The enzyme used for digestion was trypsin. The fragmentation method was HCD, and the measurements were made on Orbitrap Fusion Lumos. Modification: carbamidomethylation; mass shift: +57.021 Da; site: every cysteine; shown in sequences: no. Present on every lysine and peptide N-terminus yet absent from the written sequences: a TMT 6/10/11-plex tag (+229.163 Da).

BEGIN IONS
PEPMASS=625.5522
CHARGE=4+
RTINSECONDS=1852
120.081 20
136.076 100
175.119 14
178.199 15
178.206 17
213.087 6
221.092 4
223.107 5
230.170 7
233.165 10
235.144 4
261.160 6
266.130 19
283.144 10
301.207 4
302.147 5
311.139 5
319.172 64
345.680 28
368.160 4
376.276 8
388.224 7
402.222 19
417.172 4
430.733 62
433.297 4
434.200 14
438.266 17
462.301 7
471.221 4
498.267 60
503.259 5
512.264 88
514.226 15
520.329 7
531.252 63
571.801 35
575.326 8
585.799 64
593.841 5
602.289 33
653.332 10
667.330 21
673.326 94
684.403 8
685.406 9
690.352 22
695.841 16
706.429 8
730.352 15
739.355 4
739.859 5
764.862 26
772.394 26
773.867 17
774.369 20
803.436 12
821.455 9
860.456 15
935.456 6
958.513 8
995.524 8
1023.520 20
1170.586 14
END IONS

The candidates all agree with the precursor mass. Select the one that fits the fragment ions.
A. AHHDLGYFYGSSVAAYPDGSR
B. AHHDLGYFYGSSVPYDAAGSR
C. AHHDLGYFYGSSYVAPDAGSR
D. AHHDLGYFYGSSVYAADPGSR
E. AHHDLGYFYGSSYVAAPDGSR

E: AHHDLGYFYGSSYVAAPDGSR. b and y ions with a match: 22 for A, 19 for B, 22 for C, 23 for D and 25 for E.

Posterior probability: 0.99
Assignments: 136.076 immonium Y, 673.326 y7, 512.264 b7^2, 585.799 b8^2, 319.172 y3, 531.252 y5, 430.733 b6^2, 602.289 y6, 345.680 b4^2, 772.394 y8, 690.352 b4, 667.330 b9^2, 120.081 immonium F, 774.369 b12-H2O^2+i, 1023.520 b7, 402.222 b5^2, 266.130 y5^2, 773.867 b12-H2O^2, 438.266 b2, 695.841 b10^2, 860.456 b6, 730.352 b11-H2O^2, 514.226 y5-NH3, 175.119 y1, 1170.586 b8, 434.200 y4, 803.436 b5, 283.144 int. YF-CO, 575.326 b3, 995.524 a7, 230.170 intact tag, 213.087 int. PD, 935.456 y9, 311.139 int. YF, 302.147 y3-NH3, 739.859 b11^2+i, 503.259 b7-H2O^2, 417.172 y4-NH3, 301.207 b1, 739.355 b11^2, 221.092 int. GY, 368.160 int. GYF